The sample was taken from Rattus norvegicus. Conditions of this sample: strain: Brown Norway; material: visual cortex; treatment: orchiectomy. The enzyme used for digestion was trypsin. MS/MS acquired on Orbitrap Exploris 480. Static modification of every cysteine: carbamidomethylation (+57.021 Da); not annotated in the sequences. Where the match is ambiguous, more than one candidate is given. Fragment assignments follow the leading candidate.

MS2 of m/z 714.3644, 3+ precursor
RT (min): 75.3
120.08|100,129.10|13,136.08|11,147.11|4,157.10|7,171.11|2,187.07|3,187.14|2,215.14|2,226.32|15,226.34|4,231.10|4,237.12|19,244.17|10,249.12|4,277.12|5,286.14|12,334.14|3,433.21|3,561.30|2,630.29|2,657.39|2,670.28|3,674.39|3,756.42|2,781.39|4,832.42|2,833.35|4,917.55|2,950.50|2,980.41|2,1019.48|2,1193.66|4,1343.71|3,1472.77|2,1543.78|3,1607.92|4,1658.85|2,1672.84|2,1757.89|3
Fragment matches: 237.12 is y2 +FA, 157.10 is b2 +VG, 286.14 is b3 +E, 433.21 is b4 +F, 1019.48 is b10, 781.39 is b15^2, 630.29 is b7-H2O, 1543.78 is b15-H2O, 1757.89 is b17-H2O, 129.10 is a2, 187.07 is internal GE, 187.14 is internal TI-CO, 215.14 is internal TI, 231.10 is internal TE, 249.12 is internal EF-CO, 277.12 is internal EF, 334.14 is internal GEF, 120.08 is imm F
Candidates, best first:
  VGEFSGANKEKLEATITEFA, probable
PTMs: none; Molecular formula: C95H149N23O33; Mass error: +1.2 ppm; Matched intensity: 69%; Backbone bonds with an ion: 6 of 19; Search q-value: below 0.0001; Neutral mass: 2140.071 Da; Order not shown by the fragments: V1-G2, S5-E10, K11-T15, I16-E18, F19-A20